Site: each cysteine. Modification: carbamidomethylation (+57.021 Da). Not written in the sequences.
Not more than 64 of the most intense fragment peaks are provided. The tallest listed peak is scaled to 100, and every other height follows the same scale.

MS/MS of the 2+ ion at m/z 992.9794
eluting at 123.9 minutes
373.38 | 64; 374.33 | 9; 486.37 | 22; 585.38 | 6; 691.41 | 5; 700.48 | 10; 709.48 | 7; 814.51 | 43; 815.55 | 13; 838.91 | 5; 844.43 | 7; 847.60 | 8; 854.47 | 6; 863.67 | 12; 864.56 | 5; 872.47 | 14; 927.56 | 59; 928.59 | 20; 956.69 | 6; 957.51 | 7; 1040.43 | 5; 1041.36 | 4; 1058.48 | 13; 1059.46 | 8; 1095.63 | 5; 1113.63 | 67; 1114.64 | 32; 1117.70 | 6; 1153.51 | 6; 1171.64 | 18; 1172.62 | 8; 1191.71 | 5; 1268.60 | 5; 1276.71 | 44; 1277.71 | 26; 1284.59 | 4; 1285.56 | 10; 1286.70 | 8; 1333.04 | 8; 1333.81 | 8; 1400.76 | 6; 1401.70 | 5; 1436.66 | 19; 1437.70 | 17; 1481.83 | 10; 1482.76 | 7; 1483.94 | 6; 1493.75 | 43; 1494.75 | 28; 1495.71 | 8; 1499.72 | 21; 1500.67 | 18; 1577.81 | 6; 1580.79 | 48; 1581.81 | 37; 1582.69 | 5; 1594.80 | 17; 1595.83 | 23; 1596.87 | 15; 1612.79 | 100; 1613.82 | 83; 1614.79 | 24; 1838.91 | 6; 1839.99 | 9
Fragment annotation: 373.38: y3, 486.37: y4, 585.38: y5, 700.48: y6, 814.51: y7, 927.56: y8, 1113.63: y9, 1276.71: y10, 1436.66: y11, 1493.75: y12, 1580.79: y13, 847.60: y14++, 957.51: y16++, 709.48: b7, 872.47: b8, 1058.48: b9, 1171.64: b10, 1285.56: b11, 1400.76: b12, 1499.72: b13, 1612.79: b14, 1095.63: y9-H2O, 1839.99: y15-NH3, 691.41: b7-H2O, 854.47: b8-H2O, 1040.43: b9-H2O, 1153.51: b10-H2O, 1268.60: b11-NH3, 1481.83: b13-H2O, 1594.80: b14-H2O, 1595.83: b14-NH3, 844.43: a8, 374.33: y3 iso1, 815.55: y7 iso1, 928.59: y8 iso1, 1059.46: b9 iso1, 1114.64: y9 iso1, 1172.62: b10 iso1, 1277.71: y10 iso1, 1286.70: b11 iso1, 1401.70: b12 iso1, 1437.70: y11 iso1, 1494.75: y12 iso1, 1500.67: b13 iso1, 1581.81: y13 iso1, 1596.87: b14-NH3 iso1, 1613.82: b14 iso1
Candidate peptides:
  AGYLSGCYWLNDVLPEK | near certain, 99%
Theoretical neutral mass: 1983.9400 Da; Mass error: +2.1 ppm; Share of listed intensity explained: 89%; Bond coverage: 13 of 16; Protein match: LanC-like protein 3 homolog (CG2061, Q9Y0Y7); Position in protein: 166-182; Precursor neutral mass: 1983.944 Da; Residues whose order the peaks leave open: G2-Y3, P15-K17

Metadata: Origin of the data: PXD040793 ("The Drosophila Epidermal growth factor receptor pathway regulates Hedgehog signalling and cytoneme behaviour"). Species: Drosophila melanogaster. Sample details: material: whole larvae; genotype: act-Gal4, Gal80ts > UAS-Ihog-RFP; treatment: RFP-Trap pull-down of Ihog-RFP; time: 18 h transgene expression; extract: RFP-Trap immunoprecipitate. Digestion: trypsin. Instrument: LTQ Orbitrap Velos, CID. Fragment masses are of low resolution, good to about 0.5 m/z.